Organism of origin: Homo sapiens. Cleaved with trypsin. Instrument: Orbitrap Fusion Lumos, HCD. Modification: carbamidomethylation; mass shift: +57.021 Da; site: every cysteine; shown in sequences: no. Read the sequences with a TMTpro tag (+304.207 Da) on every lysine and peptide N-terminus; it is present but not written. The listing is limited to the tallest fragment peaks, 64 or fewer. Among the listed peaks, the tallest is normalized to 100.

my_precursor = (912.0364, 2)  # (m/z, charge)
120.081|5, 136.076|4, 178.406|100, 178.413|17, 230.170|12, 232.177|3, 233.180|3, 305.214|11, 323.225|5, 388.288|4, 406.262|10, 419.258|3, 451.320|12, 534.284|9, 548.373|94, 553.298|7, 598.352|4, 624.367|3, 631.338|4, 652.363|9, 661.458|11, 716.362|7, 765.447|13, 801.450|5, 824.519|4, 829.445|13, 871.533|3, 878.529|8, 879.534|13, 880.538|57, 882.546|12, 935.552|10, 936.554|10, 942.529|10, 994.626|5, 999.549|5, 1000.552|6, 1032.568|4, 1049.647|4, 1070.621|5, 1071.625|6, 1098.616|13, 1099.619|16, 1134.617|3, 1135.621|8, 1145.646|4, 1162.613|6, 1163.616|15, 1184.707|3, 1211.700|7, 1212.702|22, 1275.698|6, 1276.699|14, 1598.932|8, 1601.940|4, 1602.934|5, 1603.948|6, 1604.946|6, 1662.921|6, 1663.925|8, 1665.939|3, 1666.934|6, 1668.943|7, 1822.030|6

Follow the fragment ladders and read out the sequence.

The neutral mass is 1822.058 Da for the 2+ precursor at m/z 912.0364.

Starting from water plus a proton (19.018), the y series reads from the C-terminus:
y1 451.320: +432.302 = K(+304.21)
y2 548.373: +97.053 = P
y3 661.458: +113.085 = L/I
y4 824.519: +163.061 = Y
y6 994.626: +170.107 = maybe A + V, or G + L/I; order not shown
Spacing between the final y ion and MH+: 828.44 = a gap (residues unknown)

From the N-terminus, the b series, with one proton (1.007) as its origin:
b1 406.262: +405.255 = T with the terminal +304.21
b2 553.298: +147.036 = M(+15.99)
b3 716.362: +163.064 = Y
b4 829.445: +113.083 = L/I
b5 942.529: +113.084 = L/I
b6 999.549: +57.020 = G
b7 1162.613: +163.064 = Y
b8 1275.698: +113.085 = L/I
Taking water and the last b ion from MH+ leaves 529.36 = maybe K(+304.21) + P; order not shown

Assigned peptide TM(+15.99)YLLGYIPK, theoretical mass 1822.056 Da. These steps cannot tell L from I.

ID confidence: confident, 99%
Labelled peaks: immonium Y 136.076, tag ion 305.214, b1 406.262, y1 451.320, y2 548.373, b2 553.298, b3-CH4SO 652.363, y3 661.458, b3 716.362, b4-CH4SO 765.447, a4 801.450, y4 824.519, b4 829.445, b5-CH4SO 878.529, b6-CH4SO 935.552, b6-CH4SO iso1 936.554, b5 942.529, y6 994.626, b6 999.549, b6 iso1 1000.552, b7-CH4SO 1098.616, b7-CH4SO iso1 1099.619, a7 1134.617, b7 1162.613, b8-CH4SO 1211.700, b8 1275.698